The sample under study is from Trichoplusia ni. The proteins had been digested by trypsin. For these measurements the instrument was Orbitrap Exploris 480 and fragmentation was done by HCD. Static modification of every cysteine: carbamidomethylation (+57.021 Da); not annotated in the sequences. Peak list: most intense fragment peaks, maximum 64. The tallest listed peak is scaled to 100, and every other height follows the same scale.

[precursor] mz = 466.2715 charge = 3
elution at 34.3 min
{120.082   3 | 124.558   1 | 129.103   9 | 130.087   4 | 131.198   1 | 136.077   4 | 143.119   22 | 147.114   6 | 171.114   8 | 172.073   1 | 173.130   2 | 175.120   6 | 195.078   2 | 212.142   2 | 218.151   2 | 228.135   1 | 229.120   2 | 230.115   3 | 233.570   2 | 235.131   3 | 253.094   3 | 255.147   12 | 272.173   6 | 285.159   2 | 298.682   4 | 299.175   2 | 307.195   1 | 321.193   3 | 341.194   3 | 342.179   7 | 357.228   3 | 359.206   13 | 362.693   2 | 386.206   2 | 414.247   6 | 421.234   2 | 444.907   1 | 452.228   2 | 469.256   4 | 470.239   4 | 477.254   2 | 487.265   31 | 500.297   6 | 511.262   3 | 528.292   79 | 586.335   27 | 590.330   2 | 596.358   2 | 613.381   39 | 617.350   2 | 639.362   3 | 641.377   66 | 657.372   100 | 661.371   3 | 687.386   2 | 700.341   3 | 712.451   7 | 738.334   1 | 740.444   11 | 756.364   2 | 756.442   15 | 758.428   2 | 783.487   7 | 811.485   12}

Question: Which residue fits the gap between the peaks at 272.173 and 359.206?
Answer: Between the peaks lies a gap of 87.033, matching serine (S), for which the residue mass is 87.032.

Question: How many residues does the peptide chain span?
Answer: 13 residues in total.

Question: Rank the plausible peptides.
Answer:
1) RSLGNLVAVQSPR 99%

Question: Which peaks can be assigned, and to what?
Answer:
- 175.12: y(1)+
- 272.17: y(2)+
- 359.21: y(3)+
- 487.27: y(4)+
- 586.34: y(5)+
- 657.37: y(6)+
- 756.44: y(7)+
- 357.23: b(3)+
- 414.25: b(4)+
- 528.29: b(5)+
- 641.38: b(6)+
- 321.19: b(6)++
- 740.44: b(7)+
- 811.49: b(8)+
- 255.15: y(2)-NH3+
- 341.19: y(3)-H2O+
- 342.18: y(3)-NH3+
- 469.26: y(4)-H2O+
- 470.24: y(4)-NH3+
- 235.13: y(4)-H2O++
- 285.16: y(5)-NH3++
- 639.36: y(6)-H2O+
- 511.26: b(5)-NH3+
- 500.30: a(5)+
- 613.38: a(6)+
- 712.45: a(7)+
- 783.49: a(8)+
- 143.12: int(LG-CO)
- 171.11: int(LG)
- 172.07: int(GN)
- 228.14: int(NL)
- 299.18: int(AVQ)
- 386.21: int(AVQS)

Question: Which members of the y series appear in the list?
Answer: y1, y2, y3, y4, y5, y6 and y7.

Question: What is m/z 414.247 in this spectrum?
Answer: m/z 414.247 is due to b(4)+, that is, the first 4 residues (RSLG), charge 1+.

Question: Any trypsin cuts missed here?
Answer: 1, C-terminal to R1.